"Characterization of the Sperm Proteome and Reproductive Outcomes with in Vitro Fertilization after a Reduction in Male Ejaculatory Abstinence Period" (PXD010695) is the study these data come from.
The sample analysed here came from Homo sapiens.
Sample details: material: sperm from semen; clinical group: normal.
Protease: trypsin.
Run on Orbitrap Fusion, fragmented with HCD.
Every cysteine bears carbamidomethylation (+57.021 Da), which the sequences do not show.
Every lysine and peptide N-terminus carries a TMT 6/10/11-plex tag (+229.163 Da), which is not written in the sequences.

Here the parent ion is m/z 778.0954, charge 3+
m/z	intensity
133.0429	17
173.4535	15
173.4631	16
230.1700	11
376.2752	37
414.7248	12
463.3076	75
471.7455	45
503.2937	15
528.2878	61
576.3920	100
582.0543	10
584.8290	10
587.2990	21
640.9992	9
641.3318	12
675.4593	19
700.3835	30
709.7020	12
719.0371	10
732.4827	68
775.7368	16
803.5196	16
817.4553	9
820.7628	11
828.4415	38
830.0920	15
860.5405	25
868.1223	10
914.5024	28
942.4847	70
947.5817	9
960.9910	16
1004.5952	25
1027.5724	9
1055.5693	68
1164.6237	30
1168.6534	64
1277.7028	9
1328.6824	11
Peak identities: 376.2752 (y1+ +K); 463.3076 (y2+ +S); 576.3920 (y3+ +I); 675.4593 (y4+ +V); 732.4827 (y5+ +G); 803.5196 (y6+ +A); 860.5405 (y7+ +G); 947.5817 (y8+ +S); 1004.5952 (y9+ +G); 1164.6237 (y10+ +C); 1277.7028 (y11+ +L); 587.2990 (b3+ +NEN); 700.3835 (b4+ +L); 828.4415 (b5+ +Q); 942.4847 (b6+ +N); 1055.5693 (b7+ +L); 1168.6534 (b8+ +L); 1328.6824 (b9+ +C); 1027.5724 (a7+); 133.0429 (immonium C(cam)); 230.1700 (tag ion)
Peptide: NENLQNLLCGSGAGVISK
Est. probability: 99%
Chemical formula: C93[13C]8H172N26[15N]2O32S
Matched intensity: 70%
Bonds covered: 15 of 17
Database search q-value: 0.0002
Protein's organism: Homo sapiens